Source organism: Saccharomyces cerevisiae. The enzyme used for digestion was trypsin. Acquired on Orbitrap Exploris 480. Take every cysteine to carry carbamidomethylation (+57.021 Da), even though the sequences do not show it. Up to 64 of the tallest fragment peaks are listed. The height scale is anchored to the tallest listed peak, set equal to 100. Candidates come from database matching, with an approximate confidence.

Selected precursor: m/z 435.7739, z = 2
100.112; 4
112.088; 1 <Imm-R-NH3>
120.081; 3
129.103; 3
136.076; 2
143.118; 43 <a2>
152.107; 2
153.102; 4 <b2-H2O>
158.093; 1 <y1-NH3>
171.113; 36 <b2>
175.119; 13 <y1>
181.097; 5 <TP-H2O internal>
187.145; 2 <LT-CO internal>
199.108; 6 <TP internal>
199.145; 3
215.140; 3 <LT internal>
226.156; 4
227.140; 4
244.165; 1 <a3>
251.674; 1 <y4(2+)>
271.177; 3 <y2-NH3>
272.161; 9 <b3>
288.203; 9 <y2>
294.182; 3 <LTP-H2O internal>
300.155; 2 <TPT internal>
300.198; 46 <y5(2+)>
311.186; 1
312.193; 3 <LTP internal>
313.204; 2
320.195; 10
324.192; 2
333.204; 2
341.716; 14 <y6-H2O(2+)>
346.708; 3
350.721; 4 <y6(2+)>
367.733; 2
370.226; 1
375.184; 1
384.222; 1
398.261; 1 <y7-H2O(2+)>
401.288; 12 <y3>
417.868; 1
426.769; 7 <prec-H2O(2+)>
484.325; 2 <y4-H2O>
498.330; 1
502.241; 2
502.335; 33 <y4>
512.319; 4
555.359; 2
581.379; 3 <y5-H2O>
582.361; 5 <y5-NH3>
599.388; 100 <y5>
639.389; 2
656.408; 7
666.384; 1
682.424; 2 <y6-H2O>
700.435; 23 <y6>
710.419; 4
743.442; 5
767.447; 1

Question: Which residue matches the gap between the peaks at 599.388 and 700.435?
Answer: Here the gap is 101.047, a match for threonine (T) with its residue mass of 101.048.

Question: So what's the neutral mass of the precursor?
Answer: In daltons, 869.533, from (m/z − 1.00728) × 2.

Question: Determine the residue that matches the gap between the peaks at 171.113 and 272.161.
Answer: The gap comes to 101.048. The residue that fits is threonine (T), residue mass 101.048.

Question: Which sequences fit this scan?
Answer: GLTPTILR
Certainty: 99%

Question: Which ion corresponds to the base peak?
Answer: Peak m/z 599.388 -> y5: the last 5 residues (PTILR), charge 1+.